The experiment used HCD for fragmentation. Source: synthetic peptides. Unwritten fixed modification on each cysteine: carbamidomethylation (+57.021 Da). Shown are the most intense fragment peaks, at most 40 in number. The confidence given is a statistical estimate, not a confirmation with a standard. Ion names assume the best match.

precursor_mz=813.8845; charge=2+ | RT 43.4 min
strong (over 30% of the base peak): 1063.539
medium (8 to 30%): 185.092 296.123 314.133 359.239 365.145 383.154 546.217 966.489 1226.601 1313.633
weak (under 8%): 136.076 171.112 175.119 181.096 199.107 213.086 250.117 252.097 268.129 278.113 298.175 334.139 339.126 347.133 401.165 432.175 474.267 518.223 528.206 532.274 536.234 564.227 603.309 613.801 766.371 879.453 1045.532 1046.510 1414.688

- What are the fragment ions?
  175.119 → y1
359.239 → y3
474.267 → y4
603.309 → y5
766.371 → y6
879.453 → y7
966.489 → y8
1063.539 → y9
532.274 → y9++
1226.601 → y10
613.801 → y10++
1313.633 → y11
1414.688 → y12
213.086 → b2
314.133 → b3
401.165 → b4
564.227 → b5
1045.532 → y9-H2O
1046.510 → y9-NH3
296.123 → b3-H2O
383.154 → b4-H2O
546.217 → b5-H2O
185.092 → a2
536.234 → a5
171.112 → internal-PT-CO
181.096 → internal-PT-H2O
199.107 → internal-PT
298.175 → internal-PSL
136.076 → Imm-Y

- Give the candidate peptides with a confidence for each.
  {"DPTSYPSLYEDALR": 0.99}

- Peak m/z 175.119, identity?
  For m/z 175.119, the assignment is y1: the last residue (R), charge 1+.

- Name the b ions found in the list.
  b2, b3, b4 and b5.

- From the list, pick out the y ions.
  y1, y3, y4, y5, y6, y7, y8, y9, y10, y11 and y12.

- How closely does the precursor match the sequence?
  Error in ppm: -1.8 (calculated m/z 813.8859).